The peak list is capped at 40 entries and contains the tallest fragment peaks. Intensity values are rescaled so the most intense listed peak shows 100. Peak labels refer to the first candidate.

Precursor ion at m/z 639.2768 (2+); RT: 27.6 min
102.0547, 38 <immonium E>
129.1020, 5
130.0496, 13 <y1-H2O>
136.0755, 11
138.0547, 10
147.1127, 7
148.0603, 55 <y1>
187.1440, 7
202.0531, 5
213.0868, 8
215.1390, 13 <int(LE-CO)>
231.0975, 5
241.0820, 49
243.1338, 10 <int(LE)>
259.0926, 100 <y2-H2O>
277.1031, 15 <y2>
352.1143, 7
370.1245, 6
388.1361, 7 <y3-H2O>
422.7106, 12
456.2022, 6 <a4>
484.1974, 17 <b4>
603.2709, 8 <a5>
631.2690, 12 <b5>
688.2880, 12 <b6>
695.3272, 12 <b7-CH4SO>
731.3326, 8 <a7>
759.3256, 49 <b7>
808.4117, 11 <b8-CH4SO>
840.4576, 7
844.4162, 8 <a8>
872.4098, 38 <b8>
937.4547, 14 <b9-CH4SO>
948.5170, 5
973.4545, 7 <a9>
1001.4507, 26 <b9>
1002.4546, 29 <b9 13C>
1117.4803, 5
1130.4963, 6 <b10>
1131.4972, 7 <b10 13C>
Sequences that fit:
- AM(ox)QHFGALEEE (confidence 99%)
Modified residues: oxidation on M2; Formula: C54H80N14O20S; Calculated monoisotopic mass: 1276.5394 Da; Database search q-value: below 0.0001; Observed mass: 1276.539 Da

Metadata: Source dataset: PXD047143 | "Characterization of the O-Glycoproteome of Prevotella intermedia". The analysed material came from Prevotella intermedia ATCC 25611 = DSM 20706. Sample details: strain: ATCC 25611. For digestion, trypsin was used. Instrument for these spectra: Orbitrap Fusion Lumos.